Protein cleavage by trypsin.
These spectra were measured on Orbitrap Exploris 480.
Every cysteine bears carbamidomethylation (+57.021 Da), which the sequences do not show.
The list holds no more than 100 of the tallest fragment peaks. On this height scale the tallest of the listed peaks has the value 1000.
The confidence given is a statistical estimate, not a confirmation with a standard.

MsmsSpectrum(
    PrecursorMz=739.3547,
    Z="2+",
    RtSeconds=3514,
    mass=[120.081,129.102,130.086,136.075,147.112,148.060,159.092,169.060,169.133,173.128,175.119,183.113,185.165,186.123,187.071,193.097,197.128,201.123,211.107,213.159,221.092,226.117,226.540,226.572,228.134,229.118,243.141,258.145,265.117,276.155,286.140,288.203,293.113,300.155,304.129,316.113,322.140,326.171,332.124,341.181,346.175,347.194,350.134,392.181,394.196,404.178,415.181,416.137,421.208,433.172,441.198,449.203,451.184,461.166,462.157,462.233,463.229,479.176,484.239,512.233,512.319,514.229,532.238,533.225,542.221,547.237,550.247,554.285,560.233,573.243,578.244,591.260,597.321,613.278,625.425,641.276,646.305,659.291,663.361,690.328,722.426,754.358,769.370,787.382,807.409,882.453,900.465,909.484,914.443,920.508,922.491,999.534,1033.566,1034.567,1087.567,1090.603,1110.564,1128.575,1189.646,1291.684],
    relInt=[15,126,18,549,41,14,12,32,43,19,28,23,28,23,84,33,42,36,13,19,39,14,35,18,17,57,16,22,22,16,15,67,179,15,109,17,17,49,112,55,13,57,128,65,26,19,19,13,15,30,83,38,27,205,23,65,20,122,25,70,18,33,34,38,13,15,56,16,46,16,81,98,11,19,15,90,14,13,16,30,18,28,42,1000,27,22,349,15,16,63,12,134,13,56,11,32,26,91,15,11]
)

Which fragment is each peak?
{"y1-18": 129.102, "y1-17": 130.086, "immonium Y": 136.075, "y1": 147.112, "b2-18": 169.060, "int PV-28": 169.133, "int VI-28": 185.165, "b2": 187.071, "int GY-28": 193.097, "int PV": 197.128, "int EV-28": 201.123, "int EV-18": 211.107, "int VI": 213.159, "int GY": 221.092, "int EV": 229.118, "y2-18": 258.145, "int YE-28": 265.117, "y2": 276.155, "int YE": 293.113, "int EDA": 316.113, "a3": 322.140, "int PVE": 326.171, "b3-18": 332.124, "y3": 347.194, "b3": 350.134, "int YEV": 392.181, "y7^2": 394.196, "int VEDA": 415.181, "int PVED": 441.198, "int GYEV": 449.203, "a4": 451.184, "b4-18": 461.166, "b4": 479.176, "int PVEDA": 512.233, "a5": 550.247, "b5-18": 560.233, "b5": 578.244, "y5": 591.260, "int PVEDAE": 641.276, "y6": 690.328, "y7-18": 769.370, "y7": 787.382, "y8-18": 882.453, "y8": 900.465, "y9": 999.534, "y10-18": 1110.564, "y10": 1128.575}

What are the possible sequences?
EGYEVIPVEDAEK
Match confidence: almost certain

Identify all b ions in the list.
b2, b3, b4 and b5.

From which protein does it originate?
Response regulator with CheY-like receiver domain and winged-helix DNA-binding domain (Ferpe_0080, H9U9P9), residues 26 to 38.